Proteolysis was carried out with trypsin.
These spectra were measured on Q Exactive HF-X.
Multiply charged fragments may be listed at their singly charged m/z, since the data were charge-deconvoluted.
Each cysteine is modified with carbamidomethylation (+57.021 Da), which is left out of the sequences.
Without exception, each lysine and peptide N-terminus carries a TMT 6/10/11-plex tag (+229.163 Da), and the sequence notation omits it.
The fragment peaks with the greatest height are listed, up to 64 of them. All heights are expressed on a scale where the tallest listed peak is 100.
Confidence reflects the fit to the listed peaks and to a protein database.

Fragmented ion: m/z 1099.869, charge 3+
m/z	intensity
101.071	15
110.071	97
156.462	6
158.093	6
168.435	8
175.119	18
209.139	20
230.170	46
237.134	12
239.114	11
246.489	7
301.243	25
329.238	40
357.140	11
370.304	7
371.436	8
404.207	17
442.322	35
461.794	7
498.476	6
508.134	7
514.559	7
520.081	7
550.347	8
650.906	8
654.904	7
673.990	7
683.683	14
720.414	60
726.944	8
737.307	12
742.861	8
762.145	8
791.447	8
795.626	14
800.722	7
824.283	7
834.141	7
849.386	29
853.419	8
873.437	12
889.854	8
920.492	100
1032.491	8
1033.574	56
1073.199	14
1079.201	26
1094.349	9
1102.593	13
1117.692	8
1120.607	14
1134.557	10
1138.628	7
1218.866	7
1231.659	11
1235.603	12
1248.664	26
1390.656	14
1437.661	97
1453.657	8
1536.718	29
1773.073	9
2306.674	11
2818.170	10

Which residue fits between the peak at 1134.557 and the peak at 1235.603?
The peaks are 101.046 apart, matching threonine (T) with residue mass 101.048.

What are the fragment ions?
{"y_1 +R": 175.119, "y_7": 849.386, "y_10 +SVV": 1134.557, "y_11 +T": 1235.603, "y_13 +SD": 1437.661, "y_14 +V": 1536.718, "b_1 +V": 329.238, "b_2 +L": 442.322, "b_4 +YD": 720.414, "b_5 +A": 791.447, "b_6 +E": 920.492, "b_7 +L": 1033.574, "b_8 +S": 1120.607, "b_9 +Q": 1248.664, "y_1-NH3": 158.093, "b_8-H2O": 1102.593, "a_1": 301.243, "int. HV-CO": 209.139, "int. HV": 237.134, "int. TH": 239.114, "imm Q": 101.071, "imm H": 110.071, "cleaved tag": 230.170}

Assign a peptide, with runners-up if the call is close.
VLYDAELSQM(ox)QTHVSDTSVVLSMDNNR
Probability: 99%
Close rivals: none

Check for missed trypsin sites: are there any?
None present.